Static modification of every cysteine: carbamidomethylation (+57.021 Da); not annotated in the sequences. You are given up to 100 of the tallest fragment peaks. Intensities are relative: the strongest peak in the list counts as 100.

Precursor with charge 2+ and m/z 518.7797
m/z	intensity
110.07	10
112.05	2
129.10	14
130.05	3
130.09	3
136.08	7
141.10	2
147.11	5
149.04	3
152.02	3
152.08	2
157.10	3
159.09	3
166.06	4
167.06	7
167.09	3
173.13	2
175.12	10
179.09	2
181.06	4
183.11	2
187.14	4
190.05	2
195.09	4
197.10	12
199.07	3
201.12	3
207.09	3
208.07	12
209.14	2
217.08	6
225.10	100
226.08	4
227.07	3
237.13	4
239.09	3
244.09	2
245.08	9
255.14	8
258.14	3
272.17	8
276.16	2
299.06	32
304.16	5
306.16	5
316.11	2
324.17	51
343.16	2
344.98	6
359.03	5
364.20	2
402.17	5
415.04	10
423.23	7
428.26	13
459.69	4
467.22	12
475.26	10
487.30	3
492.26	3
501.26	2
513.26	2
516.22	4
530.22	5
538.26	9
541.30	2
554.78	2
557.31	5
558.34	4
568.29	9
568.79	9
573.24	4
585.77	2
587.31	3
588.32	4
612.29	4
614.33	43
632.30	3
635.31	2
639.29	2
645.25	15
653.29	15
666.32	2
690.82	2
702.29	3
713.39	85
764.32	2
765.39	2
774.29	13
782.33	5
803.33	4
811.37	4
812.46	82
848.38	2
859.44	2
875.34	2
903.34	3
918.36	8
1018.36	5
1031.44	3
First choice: SHVVGEGVPR
Estimated confidence: firm, 99%
Modified residues: none
Calculated mass: 1035.5461 Da
Matched intensity: 58%
Bond coverage: 9 of 9
From protein: Biogenesis of lysosome-related organelles complex 1 subunit 4 (Bloc1s4, Q8VED2)
Location: 110-119
Organism: Mus musculus
Peptide ends: one end was not made by the enzyme
Order not fixed by the main ion series: none
Ions assigned:
- 110.07: immonium H
- 129.10: internal VG-CO
- 157.10: internal VG
- 175.12: y1+
- 197.10: a2+
- 207.09: b2-H2O+
- 209.14: internal HV-CO
- 225.10: b2+
- 226.08: internal GEG-H2O
- 237.13: internal HV
- 244.09: internal GEG
- 255.14: y2-NH3+
- 272.17: y2+
- 306.16: b3-H2O+
- 324.17: b3+
- 343.16: internal VGEG
- 423.23: b4+
- 428.26: y4+
- 475.26: y9++
- 557.31: y5+
- 614.33: y6+
- 666.32: b7+
- 713.39: y7+
- 765.39: b8+
- 812.46: y8+

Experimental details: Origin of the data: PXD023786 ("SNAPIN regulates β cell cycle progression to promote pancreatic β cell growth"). Source species: Mus musculus. The study asks how SNAPIN promotes pancreatic beta cell growth. Flag-tagged SNAPIN or an empty vector was expressed in mouse Min6 beta cells and immunoprecipitated with Flag beads in triplicate, and the bound proteins were identified by LC-MS/MS to find SNAPIN-interacting proteins. Conditions of this sample: strain: Min6; material: pancreatic beta cell line cells; treatment: anti-Flag pull-down; extract: Flag immunoprecipitation eluate. Proteins were digested with trypsin. Peptides were fragmented with HCD and the spectra were recorded on Orbitrap Fusion Lumos.